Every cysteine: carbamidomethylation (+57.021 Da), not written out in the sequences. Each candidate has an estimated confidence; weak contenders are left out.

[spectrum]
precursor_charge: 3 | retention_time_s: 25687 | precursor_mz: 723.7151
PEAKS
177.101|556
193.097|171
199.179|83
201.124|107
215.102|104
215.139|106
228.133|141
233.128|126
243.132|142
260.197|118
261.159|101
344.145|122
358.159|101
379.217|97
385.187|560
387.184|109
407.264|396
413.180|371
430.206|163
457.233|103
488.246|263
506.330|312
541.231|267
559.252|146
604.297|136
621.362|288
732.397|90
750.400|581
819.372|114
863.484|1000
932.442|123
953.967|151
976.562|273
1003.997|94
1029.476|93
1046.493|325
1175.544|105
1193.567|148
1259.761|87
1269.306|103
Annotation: y(2) (260.197); y(3) (407.264); y(4) (506.330); y(5) (621.362); y(6) (750.400); y(7) (863.484); y(8) (976.562); b(5) (559.252); b(7) (819.372); b(8) (932.442); b(9) (1046.493); b(10) (1193.567); y(6)-H2O (732.397); b(4)-H2O (413.180); b(5)-H2O (541.231); b(9)-NH3 (1029.476); b(10)-H2O (1175.544); int(DV) (215.102); int(LE-CO) (215.139); int(LN) (228.133); int(LE) (243.132); int(FL) (261.159); int(EDV) (344.145); int(LED) (358.159); int(PGFQ) (430.206); int(PYLN) (488.246)
Proposed sequence: EPGFQPYLNFLLEDVFLK
ID confidence: near certain, 99%
Mods: none | Chemical formula: C106H153N21O28 | Mass error: +1.9 ppm | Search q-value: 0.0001 | Protein: Nuclear pore complex protein Nup205 (TRIADDRAFT_22433, B3RT35) | Position in protein: 705-722 | Measured neutral mass: 2168.123 Da | Order taken from the database: E1-Q5, P6-Y7, L17-K18

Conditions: The origin of the sample is Trichoplax sp. H2. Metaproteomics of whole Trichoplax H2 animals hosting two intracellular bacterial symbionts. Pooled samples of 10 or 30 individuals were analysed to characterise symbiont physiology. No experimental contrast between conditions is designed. The sample: material: whole animals. The sample was digested using trypsin. Instrument = Q Exactive; fragmentation = HCD.